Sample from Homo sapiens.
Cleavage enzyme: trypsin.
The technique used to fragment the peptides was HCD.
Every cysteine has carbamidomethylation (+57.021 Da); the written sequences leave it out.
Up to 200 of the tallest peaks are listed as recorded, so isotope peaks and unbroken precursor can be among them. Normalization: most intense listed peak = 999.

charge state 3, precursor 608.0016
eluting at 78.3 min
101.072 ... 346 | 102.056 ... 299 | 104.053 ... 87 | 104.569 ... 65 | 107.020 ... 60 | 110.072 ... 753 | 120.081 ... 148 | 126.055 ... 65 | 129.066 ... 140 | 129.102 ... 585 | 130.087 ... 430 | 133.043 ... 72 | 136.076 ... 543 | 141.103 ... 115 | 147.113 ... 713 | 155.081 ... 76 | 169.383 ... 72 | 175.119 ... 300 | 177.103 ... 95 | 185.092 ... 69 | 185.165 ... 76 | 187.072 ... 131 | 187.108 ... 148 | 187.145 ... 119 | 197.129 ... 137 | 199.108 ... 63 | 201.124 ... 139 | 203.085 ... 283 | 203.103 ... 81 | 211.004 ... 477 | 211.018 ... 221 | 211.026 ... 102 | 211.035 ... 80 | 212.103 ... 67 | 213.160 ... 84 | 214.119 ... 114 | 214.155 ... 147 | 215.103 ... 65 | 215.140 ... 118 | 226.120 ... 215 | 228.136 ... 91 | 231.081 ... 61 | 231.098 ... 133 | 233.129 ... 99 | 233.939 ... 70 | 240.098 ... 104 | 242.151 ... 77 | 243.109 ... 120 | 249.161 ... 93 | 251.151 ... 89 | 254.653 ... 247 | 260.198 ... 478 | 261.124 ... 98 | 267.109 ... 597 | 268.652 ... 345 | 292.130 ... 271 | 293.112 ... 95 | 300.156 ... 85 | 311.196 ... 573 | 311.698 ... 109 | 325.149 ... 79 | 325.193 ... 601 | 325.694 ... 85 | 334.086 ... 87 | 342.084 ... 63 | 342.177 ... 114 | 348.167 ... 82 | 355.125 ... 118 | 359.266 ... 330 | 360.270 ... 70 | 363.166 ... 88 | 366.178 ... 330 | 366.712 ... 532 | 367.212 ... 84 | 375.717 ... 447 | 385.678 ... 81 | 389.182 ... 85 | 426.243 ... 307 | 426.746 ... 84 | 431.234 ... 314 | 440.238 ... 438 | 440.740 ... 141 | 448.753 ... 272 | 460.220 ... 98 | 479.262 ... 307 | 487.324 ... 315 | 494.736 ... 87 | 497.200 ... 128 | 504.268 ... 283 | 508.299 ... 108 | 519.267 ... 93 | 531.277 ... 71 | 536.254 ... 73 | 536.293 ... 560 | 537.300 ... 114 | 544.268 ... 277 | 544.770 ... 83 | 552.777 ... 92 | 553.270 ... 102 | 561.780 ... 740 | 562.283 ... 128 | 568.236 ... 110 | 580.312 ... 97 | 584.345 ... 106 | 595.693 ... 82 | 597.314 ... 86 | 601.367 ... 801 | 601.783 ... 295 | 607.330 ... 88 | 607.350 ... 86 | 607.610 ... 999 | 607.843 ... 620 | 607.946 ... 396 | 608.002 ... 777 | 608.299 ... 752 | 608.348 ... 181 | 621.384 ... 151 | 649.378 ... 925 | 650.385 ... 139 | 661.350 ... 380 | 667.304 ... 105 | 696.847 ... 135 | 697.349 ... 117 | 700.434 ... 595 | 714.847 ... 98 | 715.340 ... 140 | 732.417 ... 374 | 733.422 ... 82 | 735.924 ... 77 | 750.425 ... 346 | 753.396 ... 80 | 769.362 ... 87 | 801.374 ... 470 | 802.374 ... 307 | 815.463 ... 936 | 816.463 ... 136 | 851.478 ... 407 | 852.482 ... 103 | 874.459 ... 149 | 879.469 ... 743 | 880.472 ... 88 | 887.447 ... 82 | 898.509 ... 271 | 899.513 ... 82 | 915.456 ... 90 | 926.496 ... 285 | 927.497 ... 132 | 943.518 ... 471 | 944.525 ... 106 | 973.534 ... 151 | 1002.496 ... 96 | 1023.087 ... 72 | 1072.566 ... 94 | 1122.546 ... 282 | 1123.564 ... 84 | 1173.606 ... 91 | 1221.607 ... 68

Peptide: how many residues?
Its length is 16 residues.

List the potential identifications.
HREILTEQDVNGAVLK
Probability: 0.99

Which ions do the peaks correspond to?
101.072 -> immonium Q | 102.056 -> immonium E | 110.072 -> immonium H | 129.066 -> int. GA | 129.102 -> y1-H2O | 130.087 -> y1-NH3 | 147.113 -> y1 | 185.165 -> int. VL-CO | 187.108 -> int. DV-CO | 187.145 -> int. LT-CO | 197.129 -> int. LT-H2O | 203.103 -> b3-H2O(2+) | 213.160 -> int. VL | 214.119 -> int. VN | 215.103 -> int. DV | 215.140 -> int. LT | 228.136 -> int. GAV | 231.098 -> int. TE | 243.109 -> int. NGA | 260.198 -> y2 | 268.652 -> b4(2+) | 325.193 -> b5(2+) | 325.694 -> b5(2+) iso1 | 342.177 -> int. VNGA | 359.266 -> y3 | 360.270 -> y3 iso1 | 366.712 -> b6-H2O(2+) | 367.212 -> b6-H2O(2+) iso1 | 375.717 -> b6(2+) | 431.234 -> b7-H2O(2+) | 440.238 -> b7(2+) | 440.740 -> b7(2+) iso1 | 487.324 -> y5 | 504.268 -> b8(2+) | 508.299 -> a4 | 519.267 -> b4-NH3 | 536.293 -> b4 | 537.300 -> b4 iso1 | 552.777 -> b9-H2O(2+) | 553.270 -> b9-NH3(2+) | 561.780 -> b9(2+) | 562.283 -> b9(2+) iso1 | 584.345 -> y6-NH3 | 601.367 -> y6 | 608.002 -> prec(3+) | 621.384 -> a5 | 649.378 -> b5 | 650.385 -> b5 iso1 | 696.847 -> b12(2+) | 697.349 -> b12(2+) iso1 | 700.434 -> y7 | 732.417 -> b6-H2O | 733.422 -> b6-H2O iso1 | 750.425 -> b6 | 815.463 -> y8 | 816.463 -> y8 iso1 | 851.478 -> a7 | 852.482 -> a7 iso1 | 879.469 -> b7 | 880.472 -> b7 iso1 | 926.496 -> y9-NH3 | 927.497 -> y9-NH3 iso1 | 943.518 -> y9 | 944.525 -> y9 iso1 | 1072.566 -> y10 | 1122.546 -> b9 | 1173.606 -> y11

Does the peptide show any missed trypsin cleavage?
1 found, after R2.

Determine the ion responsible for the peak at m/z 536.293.
Peak m/z 536.293 -> b4: the first 4 residues (HREI), charge 1+.

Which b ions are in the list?
b4, b5, b6, b7, b8, b9 and b12.

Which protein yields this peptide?
Sterile alpha motif domain-containing protein 9 (SAMD9, Q5K651), residues 32 to 47.